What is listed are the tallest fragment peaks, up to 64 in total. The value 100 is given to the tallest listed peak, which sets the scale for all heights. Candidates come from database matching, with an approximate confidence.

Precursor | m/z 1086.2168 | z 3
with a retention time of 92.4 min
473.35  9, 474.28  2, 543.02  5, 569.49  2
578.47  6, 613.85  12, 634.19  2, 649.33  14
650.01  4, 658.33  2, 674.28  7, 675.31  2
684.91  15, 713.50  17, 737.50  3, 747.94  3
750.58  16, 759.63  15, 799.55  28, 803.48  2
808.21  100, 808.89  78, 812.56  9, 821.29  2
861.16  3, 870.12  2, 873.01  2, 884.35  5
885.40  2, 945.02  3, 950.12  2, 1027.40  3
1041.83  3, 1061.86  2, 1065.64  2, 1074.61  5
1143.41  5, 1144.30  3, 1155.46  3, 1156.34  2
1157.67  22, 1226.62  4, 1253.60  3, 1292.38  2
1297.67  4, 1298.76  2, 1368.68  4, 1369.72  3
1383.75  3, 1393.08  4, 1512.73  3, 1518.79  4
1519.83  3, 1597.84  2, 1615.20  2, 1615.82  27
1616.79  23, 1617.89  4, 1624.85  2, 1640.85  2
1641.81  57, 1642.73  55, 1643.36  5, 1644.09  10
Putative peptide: (+229.16)-LLSMPGAQGAAAAGSEPPPATTS(+79.97)PEGQPK(+229.16), fair, 65%; else (+229.16)-LLSMPGAQGAAAAGSEPPPAT(+79.97)TSPEGQPK(+229.16), speculative, 15%; else (+229.16)-LLSMPGAQGAAAAGSEPPPATT(+79.97)SPEGQPK(+229.16), speculative, 15%
The doubt is over which residue is modified.
From protein: Histone-lysine N-methyltransferase EHMT2 (EHMT2, Q96KQ7); Organism: Homo sapiens
Annotation for the first candidate:
473.35  9 y2, 474.28  2 y2 iso1, 543.02  5 n/a, 569.49  2 n/a
578.47  6 n/a, 613.85  12 y10-H3PO4^2 or b11^2, 634.19  2 n/a, 649.33  14 b12^2
650.01  4 n/a, 658.33  2 y4, 674.28  7 b4, 675.31  2 b4 iso1
684.91  15 b13^2, 713.50  17 b14^2, 737.50  3 n/a, 747.94  3 b15-H2O^2
750.58  16 n/a, 759.63  15 y13-H3PO4^2 or y12^2, 799.55  28 n/a, 803.48  2 n/a
808.21  100 y13^2, 808.89  78 n/a, 812.56  9 b16-H2O^2, 821.29  2 b16^2
861.16  3 n/a, 870.12  2 b17^2, 873.01  2 y14^2, 884.35  5 y6
885.40  2 y6 iso1, 945.02  3 y16^2, 950.12  2 n/a, 1027.40  3 b8
1041.83  3 n/a, 1061.86  2 n/a, 1065.64  2 n/a, 1074.61  5 n/a
1143.41  5 n/a, 1144.30  3 n/a, 1155.46  3 n/a, 1156.34  2 n/a
1157.67  22 n/a, 1226.62  4 n/a, 1253.60  3 y9, 1292.38  2 y25^2
1297.67  4 b12, 1298.76  2 b12 iso1, 1368.68  4 b13, 1369.72  3 b13 iso1
1383.75  3 b27-H2O^2, 1393.08  4 n/a, 1512.73  3 b15, 1518.79  4 y12
1519.83  3 y12 iso1, 1597.84  2 n/a, 1615.20  2 n/a, 1615.82  27 y13
1616.79  23 y13 iso1, 1617.89  4 n/a, 1624.85  2 n/a, 1640.85  2 n/a
1641.81  57 b16, 1642.73  55 b16 iso1, 1643.36  5 n/a, 1644.09  10 n/a

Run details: The sample analysed here came from Homo sapiens. Experimental condition: strain: HEK293T; material: cells; extract: phosphopeptide enrichment (Fe-NTA); fraction: 1. The proteins had been digested by trypsin. How were the spectra acquired? On Orbitrap Fusion Lumos, using CID. Fragments were measured at unit resolution, so match them within 0.5 m/z.